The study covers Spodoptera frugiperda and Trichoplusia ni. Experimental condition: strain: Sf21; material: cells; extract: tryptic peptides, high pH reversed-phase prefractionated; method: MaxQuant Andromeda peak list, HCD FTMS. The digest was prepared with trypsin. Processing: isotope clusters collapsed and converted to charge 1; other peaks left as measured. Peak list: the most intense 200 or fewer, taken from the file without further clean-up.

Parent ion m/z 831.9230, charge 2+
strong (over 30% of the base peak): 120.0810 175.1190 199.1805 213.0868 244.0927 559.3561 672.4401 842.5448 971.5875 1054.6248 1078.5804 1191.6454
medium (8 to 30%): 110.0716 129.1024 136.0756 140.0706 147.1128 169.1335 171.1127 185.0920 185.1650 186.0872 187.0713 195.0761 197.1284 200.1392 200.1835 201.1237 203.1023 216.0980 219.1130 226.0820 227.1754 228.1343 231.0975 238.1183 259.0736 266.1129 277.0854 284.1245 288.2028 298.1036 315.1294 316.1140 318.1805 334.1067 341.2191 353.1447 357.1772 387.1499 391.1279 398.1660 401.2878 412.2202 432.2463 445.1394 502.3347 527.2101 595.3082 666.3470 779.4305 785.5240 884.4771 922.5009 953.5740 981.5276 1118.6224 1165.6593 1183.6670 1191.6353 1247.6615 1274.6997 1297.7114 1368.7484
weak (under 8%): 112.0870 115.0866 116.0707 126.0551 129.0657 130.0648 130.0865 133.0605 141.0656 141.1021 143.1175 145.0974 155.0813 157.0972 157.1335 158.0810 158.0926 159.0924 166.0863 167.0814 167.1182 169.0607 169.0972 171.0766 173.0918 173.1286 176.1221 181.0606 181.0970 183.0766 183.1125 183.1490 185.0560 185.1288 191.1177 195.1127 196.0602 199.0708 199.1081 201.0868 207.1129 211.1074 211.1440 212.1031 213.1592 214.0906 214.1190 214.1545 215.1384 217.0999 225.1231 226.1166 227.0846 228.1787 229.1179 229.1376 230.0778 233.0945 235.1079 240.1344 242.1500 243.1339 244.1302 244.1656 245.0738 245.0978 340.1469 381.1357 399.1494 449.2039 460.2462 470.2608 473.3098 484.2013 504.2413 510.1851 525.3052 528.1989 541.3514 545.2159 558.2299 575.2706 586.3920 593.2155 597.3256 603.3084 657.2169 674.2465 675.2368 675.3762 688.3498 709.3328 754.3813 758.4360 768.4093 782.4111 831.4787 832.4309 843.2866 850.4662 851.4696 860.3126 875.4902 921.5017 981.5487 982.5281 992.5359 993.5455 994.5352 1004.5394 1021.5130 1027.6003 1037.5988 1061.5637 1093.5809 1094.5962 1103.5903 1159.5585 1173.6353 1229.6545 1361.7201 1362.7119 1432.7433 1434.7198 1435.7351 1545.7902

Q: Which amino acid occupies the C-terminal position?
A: Arginine, R.

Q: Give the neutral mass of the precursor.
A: Evaluating 2 × (m/z − 1.00728) gives 1661.831 Da.

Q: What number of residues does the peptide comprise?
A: Residue count: 15.

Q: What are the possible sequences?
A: ETANEM(ox)EGLLGTLIR (high)

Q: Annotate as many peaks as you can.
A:
| m/z | ion |
|---|---|
| 175.1190 | y1 |
| 288.2028 | y2 |
| 401.2878 | y3 |
| 502.3347 | y4 |
| 559.3561 | y5 |
| 672.4401 | y6 |
| 785.5240 | y7 |
| 842.5448 | y8 |
| 971.5875 | y9 |
| 1118.6224 | y10 |
| 1247.6615 | y11 |
| 1361.7201 | y12 |
| 1432.7433 | y13 |
| 231.0975 | b2 |
| 545.2159 | b5 |
| 158.0926 | y1-17 |
| 953.5740 | y9-18 |
| 1054.6248 | y10-64 |
| 1183.6670 | y11-64 |
| 1229.6545 | y11-18 |
| 1297.7114 | y12-64 |
| 1368.7484 | y13-64 |
| 213.0868 | b2-18 |
| 284.1245 | b3-18 |
| 398.1660 | b4-18 |
| 399.1494 | b4-17 |
| 527.2101 | b5-18 |
| 528.1989 | b5-17 |
| 674.2465 | b6-18 |
| 860.3126 | b8-18 |
| 203.1023 | a2 |
| 315.1294 | ANE internal |
| 334.1067 | M(ox)EG internal |
| 341.2191 | GLLG internal |
| 391.1279 | NEM(ox) internal |
| 112.0870 | Imm-R-17 |
| 176.1221 | y1 isotope |
| 214.0906 | b2-18 isotope |
| 1362.7119 | y12 isotope |